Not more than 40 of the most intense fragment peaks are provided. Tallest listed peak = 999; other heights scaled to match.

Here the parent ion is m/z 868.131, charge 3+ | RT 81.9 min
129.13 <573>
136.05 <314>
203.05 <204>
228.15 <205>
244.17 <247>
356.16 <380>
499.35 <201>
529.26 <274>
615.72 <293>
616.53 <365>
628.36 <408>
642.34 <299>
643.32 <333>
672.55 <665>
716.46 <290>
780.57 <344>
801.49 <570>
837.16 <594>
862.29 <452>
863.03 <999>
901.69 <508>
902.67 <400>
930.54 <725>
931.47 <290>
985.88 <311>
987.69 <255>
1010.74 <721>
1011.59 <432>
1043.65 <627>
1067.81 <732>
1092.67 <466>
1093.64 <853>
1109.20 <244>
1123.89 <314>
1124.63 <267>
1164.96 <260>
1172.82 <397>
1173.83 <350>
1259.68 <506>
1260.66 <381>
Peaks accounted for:
801.49: y7
930.54: y8
1043.65: y9
1259.68: y11
985.88: y17++
615.72: b10++
672.55: b11++
780.57: b13++
837.16: b14++
901.69: b15++
499.35: y4-H2O
1172.82: y10 or y20++
862.29: parent-H2O+++
931.47: y8 13C
1260.66: y11 13C
Sequence: KEEMDKLLDKISELEGNLQTLR (strong, 90%)
Calculated mass: 2601.3684 Da | Matched intensity: 40% | Bonds covered: 6 of 21 | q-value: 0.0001 | Protein's organism: Mus musculus | Measured neutral mass: 2601.371 Da

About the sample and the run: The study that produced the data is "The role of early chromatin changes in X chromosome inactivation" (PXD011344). In terms of species, the sample is from Mus musculus. The sample: strain: TX1072 female embryonic stem cell line or derived clone; material: embryonic stem cell nuclear extract; extract: anti-FLAG immunoprecipitation, on-bead digest. The digestion used trypsin. The peptide ions were fragmented by HCD; the mass spectrometer was Orbitrap Fusion. MS2 resolution: low (0.5 m/z tolerance).